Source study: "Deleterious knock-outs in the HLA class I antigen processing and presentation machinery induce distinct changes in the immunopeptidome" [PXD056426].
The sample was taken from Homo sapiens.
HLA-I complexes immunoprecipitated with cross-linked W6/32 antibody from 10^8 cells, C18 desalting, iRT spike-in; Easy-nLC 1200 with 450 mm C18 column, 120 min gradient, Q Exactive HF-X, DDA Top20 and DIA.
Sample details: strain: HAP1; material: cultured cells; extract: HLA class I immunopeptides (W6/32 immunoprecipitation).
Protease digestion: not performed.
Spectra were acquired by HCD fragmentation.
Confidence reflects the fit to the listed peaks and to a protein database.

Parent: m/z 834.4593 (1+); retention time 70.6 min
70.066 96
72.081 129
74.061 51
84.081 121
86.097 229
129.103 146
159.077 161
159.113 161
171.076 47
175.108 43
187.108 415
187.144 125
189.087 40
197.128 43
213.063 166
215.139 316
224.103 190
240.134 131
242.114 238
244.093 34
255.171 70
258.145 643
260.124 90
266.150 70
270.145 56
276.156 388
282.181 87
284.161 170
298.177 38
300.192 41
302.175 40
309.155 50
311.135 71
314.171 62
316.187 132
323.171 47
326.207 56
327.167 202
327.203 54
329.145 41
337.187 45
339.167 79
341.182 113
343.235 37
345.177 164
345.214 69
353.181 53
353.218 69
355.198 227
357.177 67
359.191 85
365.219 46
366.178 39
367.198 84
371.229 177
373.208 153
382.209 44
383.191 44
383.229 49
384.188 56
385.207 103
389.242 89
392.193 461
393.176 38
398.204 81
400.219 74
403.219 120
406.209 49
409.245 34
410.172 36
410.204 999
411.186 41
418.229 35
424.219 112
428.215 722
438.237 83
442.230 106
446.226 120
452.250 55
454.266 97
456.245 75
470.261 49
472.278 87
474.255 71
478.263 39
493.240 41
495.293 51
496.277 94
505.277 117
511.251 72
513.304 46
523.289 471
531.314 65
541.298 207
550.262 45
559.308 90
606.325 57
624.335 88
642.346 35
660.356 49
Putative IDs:
#1 SVASTITGV 99%
PTMs: none | Chemical formula: C35H63N9O14 | Backbone bonds with an ion: 6 of 8 | Source protein: Perilipin-2 (PLIN2, Q99541) | Organism: Homo sapiens | Observed mass: 833.452 Da
Marked peaks: y2 +GV 175.108, y3 +T 276.156, y4 +I 389.242, b2 +SV 187.108, b3 +A 258.145, b4 +S 345.177, b5 +T 446.226, b6 +I 559.308, b7 +T 660.356, y4-H2O 371.229, y5-H2O 472.278, b4-H2O 327.167, b5-H2O 428.215, b6-H2O 541.298, b7-H2O 642.346, a2 159.113, a5 418.229, a6 531.314, AST-H2O internal 242.114, AST internal 260.124, TIT-H2O internal 298.177, TIT internal 316.187, VAST internal 359.191, ASTI internal 373.208, STIT internal 403.219, immonium V 72.081, immonium T 74.061, immonium L/I 86.097